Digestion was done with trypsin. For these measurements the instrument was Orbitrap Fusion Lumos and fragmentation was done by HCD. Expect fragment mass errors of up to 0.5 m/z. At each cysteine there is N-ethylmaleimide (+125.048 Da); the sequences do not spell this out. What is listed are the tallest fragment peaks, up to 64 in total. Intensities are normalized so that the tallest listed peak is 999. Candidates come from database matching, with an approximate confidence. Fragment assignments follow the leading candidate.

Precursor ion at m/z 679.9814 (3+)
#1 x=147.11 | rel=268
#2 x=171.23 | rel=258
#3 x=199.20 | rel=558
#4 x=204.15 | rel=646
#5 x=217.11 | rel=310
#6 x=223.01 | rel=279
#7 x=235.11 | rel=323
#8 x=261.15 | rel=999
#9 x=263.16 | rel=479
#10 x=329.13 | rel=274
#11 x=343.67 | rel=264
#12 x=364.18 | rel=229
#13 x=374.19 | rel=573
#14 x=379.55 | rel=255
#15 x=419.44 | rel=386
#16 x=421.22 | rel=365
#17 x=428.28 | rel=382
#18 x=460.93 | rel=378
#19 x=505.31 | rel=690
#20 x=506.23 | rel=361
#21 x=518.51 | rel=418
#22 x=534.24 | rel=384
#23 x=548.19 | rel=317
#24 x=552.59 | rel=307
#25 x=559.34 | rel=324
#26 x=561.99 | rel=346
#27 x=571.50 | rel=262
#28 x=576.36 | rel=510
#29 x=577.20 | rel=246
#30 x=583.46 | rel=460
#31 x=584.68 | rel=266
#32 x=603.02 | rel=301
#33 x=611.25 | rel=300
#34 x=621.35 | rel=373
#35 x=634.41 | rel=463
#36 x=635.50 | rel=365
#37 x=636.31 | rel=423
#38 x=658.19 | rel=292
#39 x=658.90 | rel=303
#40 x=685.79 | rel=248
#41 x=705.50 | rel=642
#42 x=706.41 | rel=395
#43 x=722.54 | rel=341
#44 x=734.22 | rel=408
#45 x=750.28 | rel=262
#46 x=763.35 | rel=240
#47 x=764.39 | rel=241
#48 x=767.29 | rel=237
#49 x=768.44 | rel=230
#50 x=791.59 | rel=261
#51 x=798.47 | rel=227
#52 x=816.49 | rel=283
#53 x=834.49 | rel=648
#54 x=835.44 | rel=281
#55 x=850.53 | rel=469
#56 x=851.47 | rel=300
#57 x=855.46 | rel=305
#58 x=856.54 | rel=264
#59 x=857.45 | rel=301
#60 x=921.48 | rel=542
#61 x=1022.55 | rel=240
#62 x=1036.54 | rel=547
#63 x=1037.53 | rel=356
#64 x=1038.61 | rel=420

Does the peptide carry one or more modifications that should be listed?
Yes, list oxidation on M7 and oxidation on M9.

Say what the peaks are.
y1+ +K = 147.11, y2+ +N = 261.15, y3+ +I = 374.19, y4+ +M = 505.31, y5+ +A = 576.36, y6+ +E = 705.50, y7+ +E = 834.49, y8+ +S = 921.48, y9+ +D = 1036.54, b3+ +LIH = 364.18, b4+ +G = 421.22, b5+ +L = 534.24, b6+ +S = 621.35, b8+ +M[Oxidation]S = 855.46, b8++ = 428.28, b10++ +M[Oxidation]D = 559.34, b11++ +S = 603.02, b14++ +EEA = 767.29, y7-H2O+ = 816.49, b7-H2O+ = 750.28, a2+ = 199.20, y5+ isotope = 577.20, y7+ isotope = 835.44, y9+ isotope = 1037.53

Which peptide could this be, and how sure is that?
- LIHGLSM[Oxidation]SM[Oxidation]DSEEAMINK: very strong, 99%

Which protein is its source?
Cullin-2 (CUL2, Q13617, Homo sapiens), residues 443 to 460 (other genes whose proteins hold it: 1).

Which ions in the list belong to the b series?
b3, b4, b5, b6, b8, b10, b11 and b14.

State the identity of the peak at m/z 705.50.
For m/z 705.50, the assignment is y6+: the last 6 residues (EAMINK), charge 1+.

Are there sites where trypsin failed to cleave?
It has none.